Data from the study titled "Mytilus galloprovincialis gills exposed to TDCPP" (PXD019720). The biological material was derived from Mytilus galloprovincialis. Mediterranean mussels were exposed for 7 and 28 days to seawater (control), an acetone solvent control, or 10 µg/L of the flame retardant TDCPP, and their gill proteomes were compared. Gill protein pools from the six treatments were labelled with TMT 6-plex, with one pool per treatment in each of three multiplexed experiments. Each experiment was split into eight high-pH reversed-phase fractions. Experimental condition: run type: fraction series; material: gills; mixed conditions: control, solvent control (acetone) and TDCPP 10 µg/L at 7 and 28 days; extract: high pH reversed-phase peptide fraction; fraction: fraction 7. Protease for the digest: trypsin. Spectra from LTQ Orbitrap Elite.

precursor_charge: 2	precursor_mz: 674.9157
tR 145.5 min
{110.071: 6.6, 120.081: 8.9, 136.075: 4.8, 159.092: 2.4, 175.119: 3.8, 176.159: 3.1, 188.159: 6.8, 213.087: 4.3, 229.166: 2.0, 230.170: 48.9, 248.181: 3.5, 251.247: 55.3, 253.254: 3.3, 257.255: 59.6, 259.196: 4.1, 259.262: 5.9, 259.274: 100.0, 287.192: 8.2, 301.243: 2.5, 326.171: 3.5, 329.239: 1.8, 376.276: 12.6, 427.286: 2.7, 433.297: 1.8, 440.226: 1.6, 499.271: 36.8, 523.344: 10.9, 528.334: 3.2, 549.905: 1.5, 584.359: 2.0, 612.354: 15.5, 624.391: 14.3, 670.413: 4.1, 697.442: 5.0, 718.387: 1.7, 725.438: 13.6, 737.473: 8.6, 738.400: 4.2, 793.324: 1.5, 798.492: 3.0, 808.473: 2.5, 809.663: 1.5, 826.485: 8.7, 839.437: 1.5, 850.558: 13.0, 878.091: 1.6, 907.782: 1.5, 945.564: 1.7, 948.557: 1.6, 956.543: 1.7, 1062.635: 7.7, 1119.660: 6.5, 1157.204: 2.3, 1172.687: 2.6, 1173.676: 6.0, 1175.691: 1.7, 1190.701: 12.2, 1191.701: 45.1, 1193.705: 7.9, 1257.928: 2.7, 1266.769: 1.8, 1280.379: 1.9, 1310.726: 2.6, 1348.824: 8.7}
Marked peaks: 376.28 -> y1, 523.34 -> y2, 624.39 -> y3, 737.47 -> y4, 850.56 -> y5, 1062.64 -> y7, 287.19 -> b1, 499.27 -> b3, 612.35 -> b4, 725.44 -> b5, 826.49 -> b6, 948.56 -> y6-NH3, 808.47 -> b6-H2O, 259.20 -> a1, 584.36 -> a4, 697.44 -> a5, 798.49 -> a6, 1348.82 -> parent, 326.17 -> int(PDL), 120.08 -> imm. F, 230.17 -> tag ion
Proposed sequence: [+229.1629]-GPDLLTFK[+229.1629] (99%)
Calculated mass: 1347.8168 Da; Mass error: +0.0 ppm; Explained intensity: 38%; Backbone bonds with an ion: 6 of 7; Residues the ladder does not order: P2-D3